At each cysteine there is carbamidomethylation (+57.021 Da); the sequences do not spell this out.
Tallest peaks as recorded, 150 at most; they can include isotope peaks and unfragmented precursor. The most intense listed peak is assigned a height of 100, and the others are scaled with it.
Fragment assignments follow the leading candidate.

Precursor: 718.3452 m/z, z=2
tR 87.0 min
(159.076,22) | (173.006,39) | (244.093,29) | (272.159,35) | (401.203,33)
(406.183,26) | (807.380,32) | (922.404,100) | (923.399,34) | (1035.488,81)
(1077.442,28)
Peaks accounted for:
| m/z | ion |
|---|---|
| 406.183 | y3 +ACR |
| 807.380 | y7 |
| 922.404 | y8 +D |
| 1035.488 | y9 +I |
| 159.076 | b2 +TG |
| 272.159 | b3 +L |
| 401.203 | b4 +E |
| 923.399 | y8 M+1 |
Assignment: TGLEIDSTNVACR
Posterior probability: 0.99
Elemental formula: C57H98N18O23S | Mass error: -1.0 ppm | Intensity explained: 79% | Measured neutral mass: 1434.676 Da | Order not shown by the fragments: T1-G2, S7-V10, A11-R13

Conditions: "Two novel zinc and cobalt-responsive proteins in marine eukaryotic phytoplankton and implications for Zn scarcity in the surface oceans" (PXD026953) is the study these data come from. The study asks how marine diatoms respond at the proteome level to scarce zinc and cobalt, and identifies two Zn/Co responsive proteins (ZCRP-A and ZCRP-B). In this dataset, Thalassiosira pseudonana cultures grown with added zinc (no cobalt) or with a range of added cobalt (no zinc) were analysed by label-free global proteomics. The sample: organism: Thalassiosira pseudonana; strain: CCMP1335; material: whole cells; treatment: zinc added (no cobalt); time: log phase; medium: EDTA-buffered trace metal seawater medium. The digesting enzyme was trypsin. Measured on Q Exactive.